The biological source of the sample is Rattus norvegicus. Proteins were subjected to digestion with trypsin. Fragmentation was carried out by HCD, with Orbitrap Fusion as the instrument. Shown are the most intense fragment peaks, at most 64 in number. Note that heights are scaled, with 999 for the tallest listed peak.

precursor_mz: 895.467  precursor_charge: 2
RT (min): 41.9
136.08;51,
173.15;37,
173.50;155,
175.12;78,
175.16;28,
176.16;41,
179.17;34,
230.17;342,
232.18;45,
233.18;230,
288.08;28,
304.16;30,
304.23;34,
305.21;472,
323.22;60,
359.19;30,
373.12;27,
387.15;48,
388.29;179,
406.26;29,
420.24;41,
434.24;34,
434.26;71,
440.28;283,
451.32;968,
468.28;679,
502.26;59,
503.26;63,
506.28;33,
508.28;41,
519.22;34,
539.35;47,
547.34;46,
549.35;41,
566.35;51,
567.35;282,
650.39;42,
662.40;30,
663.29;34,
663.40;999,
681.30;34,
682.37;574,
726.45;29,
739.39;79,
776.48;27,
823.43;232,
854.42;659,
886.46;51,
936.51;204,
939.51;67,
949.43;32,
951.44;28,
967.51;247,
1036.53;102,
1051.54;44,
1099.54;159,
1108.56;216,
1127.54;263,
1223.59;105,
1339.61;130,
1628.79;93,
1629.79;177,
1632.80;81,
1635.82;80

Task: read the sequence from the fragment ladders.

The precursor is at m/z 895.467, its charge is 2+, and its neutral mass is 1788.919 Da.

y fragments, read from the C-terminus, starting with one water and one proton (19.018):
y1 451.32: +432.30 = K(+304.21)
y2 566.35: +115.03 = D
y3 663.40: +97.05 = P
y4 823.43: +160.03 = C(+57.02)
y5 936.51: +113.08 = L/I
y6 1051.54: +115.03 = D
y7 1108.56: +57.02 = G
y8 1223.59: +115.03 = D
Subtract the last y ion from the whole peptide (MH+): 566.34 = possibly V + Y, after taking off the terminal +304.21

From a start of one proton (1.007), the b ions read from the N-terminal end:
b1 468.28: +467.27 = Y with the terminal +304.21
b2 567.35: +99.07 = V
b3 682.37: +115.02 = D
b4 739.39: +57.02 = G
b5 854.42: +115.03 = D
b6 967.51: +113.09 = L/I
b7 1127.54: +160.03 = C(+57.02)
b9 1339.61: +212.07 = possibly D + P
Gap from the last b ion to MH+ - H2O: 432.31 = K(+304.21)

The spectrum is assigned to [TMTpro]-YVDGDLC[Carbamidomethyl]PDK[TMTpro], calculated mass 1788.921 Da. The ladders do not distinguish L from I.

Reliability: 99%
Matched peaks: 136.08 -> imm(Y), 288.08 -> int(DGD), 305.21 -> tag ion, 373.12 -> int(C[Carbamidomethyl]PD), 387.15 -> int(VDGD), 440.28 -> a1, 451.32 -> y1, 468.28 -> b1, 539.35 -> a2, 566.35 -> y2, 567.35 -> b2, 663.40 -> y3, 682.37 -> b3, 739.39 -> b4, 823.43 -> y4, 854.42 -> b5, 886.46 -> p-H2O^2+, 936.51 -> y5, 939.51 -> a6, 967.51 -> b6, 1051.54 -> y6, 1099.54 -> a7, 1108.56 -> y7, 1127.54 -> b7, 1223.59 -> y8, 1339.61 -> b9